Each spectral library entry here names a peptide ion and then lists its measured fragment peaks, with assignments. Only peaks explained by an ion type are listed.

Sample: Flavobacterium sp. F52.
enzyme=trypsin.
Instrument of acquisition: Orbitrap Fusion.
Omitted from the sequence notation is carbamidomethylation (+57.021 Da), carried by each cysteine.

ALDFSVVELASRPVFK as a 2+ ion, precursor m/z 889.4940
294.183/562 = y2
300.156/340 = b3
447.224/250 = b4
490.304/532 = y4
516.240/422 = b5-H2O
534.251/272 = b5
615.311/623 = b6-H2O
633.322/402 = b6
636.342/194 = b12-NH3^2
657.379/126 = y12-H2O^2
666.387/428 = y12^2
732.392/158 = b7
733.432/955 = y6
739.919/681 = y13^2
797.430/646 = y14^2
804.470/999 = y7
853.965/124 = y15^2
861.436/158 = b8
880.989/254 = precursor-NH3^2
917.546/312 = y8
1046.593/679 = y9
1145.665/330 = y10
1146.669/464 = y10 iso1
Probability correct: 0.99